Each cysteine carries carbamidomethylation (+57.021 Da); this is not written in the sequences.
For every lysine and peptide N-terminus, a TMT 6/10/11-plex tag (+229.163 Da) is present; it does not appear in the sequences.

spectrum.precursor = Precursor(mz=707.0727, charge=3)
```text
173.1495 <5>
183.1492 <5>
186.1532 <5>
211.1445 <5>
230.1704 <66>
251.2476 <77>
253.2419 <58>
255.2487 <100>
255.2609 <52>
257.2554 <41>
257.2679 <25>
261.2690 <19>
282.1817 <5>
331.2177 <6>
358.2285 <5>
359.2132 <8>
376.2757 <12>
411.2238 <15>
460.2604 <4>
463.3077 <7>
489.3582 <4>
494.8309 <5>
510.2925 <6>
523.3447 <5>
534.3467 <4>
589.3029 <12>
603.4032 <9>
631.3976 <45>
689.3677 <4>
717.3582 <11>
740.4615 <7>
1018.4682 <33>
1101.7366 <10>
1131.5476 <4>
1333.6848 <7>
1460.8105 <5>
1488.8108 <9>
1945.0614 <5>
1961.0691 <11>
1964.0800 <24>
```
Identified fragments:
y1	376.2757
y2	463.3077
y3	534.3467
y4	631.3976
y5^2	494.8309
y6	1101.7366
b1	359.2132
b2	460.2604
b3	589.3029
b4	717.3582
b6	1018.4682
b7	1131.5476
b8	1488.8108
a1	331.2177
a4	689.3677
a8	1460.8105
whole tag	230.1704
Putative peptide: ETEQWDIKPASK (99%)
Theoretical neutral mass: 2118.1930 Da
Share of listed intensity explained: 33%
Backbone bonds with an ion: 10 of 11
Organism: Cyprinodon variegatus

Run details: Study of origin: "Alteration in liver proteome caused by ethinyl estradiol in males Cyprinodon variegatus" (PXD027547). Organism(s): Cyprinodon variegatus. Experimental condition: run type: fraction series; material: liver; sex: male; TMT mix: 5 ethinyl estradiol 100 ng/L pools and 5 solvent control (DMSO) pools; time: 7 days exposure. The digestion used trypsin. The spectra were recorded on LTQ Orbitrap Elite.